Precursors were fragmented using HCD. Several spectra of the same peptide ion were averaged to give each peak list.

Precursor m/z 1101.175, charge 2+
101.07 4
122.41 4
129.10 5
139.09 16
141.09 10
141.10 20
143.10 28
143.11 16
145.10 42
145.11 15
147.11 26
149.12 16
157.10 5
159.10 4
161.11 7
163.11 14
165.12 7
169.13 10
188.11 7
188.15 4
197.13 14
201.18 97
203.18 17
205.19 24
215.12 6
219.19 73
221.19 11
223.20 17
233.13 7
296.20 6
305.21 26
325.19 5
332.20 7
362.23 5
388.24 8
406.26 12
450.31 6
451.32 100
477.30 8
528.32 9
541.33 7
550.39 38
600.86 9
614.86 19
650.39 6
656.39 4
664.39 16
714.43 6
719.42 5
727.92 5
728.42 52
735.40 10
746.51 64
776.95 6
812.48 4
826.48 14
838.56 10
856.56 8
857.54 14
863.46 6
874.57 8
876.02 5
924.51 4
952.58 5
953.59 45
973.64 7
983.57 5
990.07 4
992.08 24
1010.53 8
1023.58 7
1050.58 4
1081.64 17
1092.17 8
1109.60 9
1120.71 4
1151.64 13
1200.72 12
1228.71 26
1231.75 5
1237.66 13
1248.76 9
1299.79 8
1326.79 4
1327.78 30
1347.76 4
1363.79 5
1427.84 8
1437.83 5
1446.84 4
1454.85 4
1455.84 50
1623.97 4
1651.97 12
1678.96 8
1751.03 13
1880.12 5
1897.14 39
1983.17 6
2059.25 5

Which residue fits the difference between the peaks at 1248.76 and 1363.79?
A residue mass of 115.03, that of aspartate (D), matches the observed gap of 115.03.

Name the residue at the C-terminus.
K, lysine.

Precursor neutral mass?
Using (m/z − 1.00728) × 2, the mass is 2200.335 Da.

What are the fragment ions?
* 451.32 = y1
* 746.51 = y4
* 728.42 = b7 2+
* 1455.84 = b7
* 953.59 = b3
* 550.39 = y2
* 1327.78 = b6
* 1228.71 = b5
* 305.21 = whole tag
* 614.86 = b5 2+
* 1081.64 = b4
* 664.39 = b6 2+
* 197.13 = PV internal
* 857.54 = y5-NH3
* 826.48 = b9 2+
* 1751.03 = b10
* 406.26 = b1
* 1200.72 = a5
* 1651.97 = b9
* 169.13 = PV-CO internal
* 838.56 = b2
* 1248.76 = y8
* 874.57 = y5
* 1299.79 = a6
* 1092.17 = parent-H2O 2+
* 1427.84 = a7
* 973.64 = y6
* 296.20 = PVV internal
* 776.95 = b8 2+
* 719.42 = b7-H2O 2+
* 1437.83 = b7-H2O
* 876.02 = b10 2+
* 1363.79 = y9
* 325.19 = VQP internal
* 1623.97 = a9
* 1120.71 = y7
* 101.07 = imm(Q)

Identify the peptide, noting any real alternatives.
(+304.21)-TK(+304.21)DQFVQPVVK(+304.21)
Probability: 0.99

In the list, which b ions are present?
b1, b2, b3, b4, b5, b6, b7, b8, b9 and b10.